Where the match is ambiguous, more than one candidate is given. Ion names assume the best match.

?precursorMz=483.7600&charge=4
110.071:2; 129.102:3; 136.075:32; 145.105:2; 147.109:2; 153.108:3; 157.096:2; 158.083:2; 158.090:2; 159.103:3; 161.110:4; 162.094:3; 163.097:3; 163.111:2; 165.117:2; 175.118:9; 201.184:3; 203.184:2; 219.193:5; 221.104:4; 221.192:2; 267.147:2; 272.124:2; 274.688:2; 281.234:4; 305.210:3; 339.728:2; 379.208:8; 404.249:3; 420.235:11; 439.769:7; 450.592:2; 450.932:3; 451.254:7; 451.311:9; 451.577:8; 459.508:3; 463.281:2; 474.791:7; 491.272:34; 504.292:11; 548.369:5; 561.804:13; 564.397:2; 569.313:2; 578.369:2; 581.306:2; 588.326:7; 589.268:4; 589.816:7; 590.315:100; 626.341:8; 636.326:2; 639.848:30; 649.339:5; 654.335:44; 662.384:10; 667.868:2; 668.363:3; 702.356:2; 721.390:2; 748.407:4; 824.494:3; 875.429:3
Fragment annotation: 175.118 is y1 +R; 339.728 is y3^2+ +AK[iTRAQ8plex]; 404.249 is y4^2+ +Q[Deamidated]; 439.769 is y5^2+ +A; 504.292 is y6^2+ +E; 561.804 is y7^2+ +D; 590.315 is y8^2+ +G; 639.848 is y9^2+ +V; 721.390 is y10^2+ +Y; 420.235 is b1 +[iTRAQ8plex]-D; 491.272 is b2 +A; 654.335 is b3 +Y; 158.090 is y1-NH3; 581.306 is y8-H2O^2+; 636.326 is b3-H2O; 463.281 is a2; 626.341 is a3; 129.102 is int(VG-CO); 157.096 is int(VG); 272.124 is int(VGD); 136.075 is immonium Y; 305.210 is intact tag
Top candidate: [iTRAQ8plex]-DAYVGDEAQ[Deamidated]AK[iTRAQ8plex]R - high
Mods: an iTRAQ 8-plex tag on the N-terminus, deamidation on Q9 and an iTRAQ 8-plex tag on K11; Elemental formula: C69[13C]14H134N22[15N]2O28; Precursor error: -5.2 ppm; Share of listed intensity explained: 67%; Stretches of unproven order: A10-K11

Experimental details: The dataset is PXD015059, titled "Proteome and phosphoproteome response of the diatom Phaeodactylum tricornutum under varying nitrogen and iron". The biological material was derived from Phaeodactylum tricornutum. Recorded for this sample: material: cells. Protease for the digest: trypsin. Instrument = LTQ Orbitrap Velos.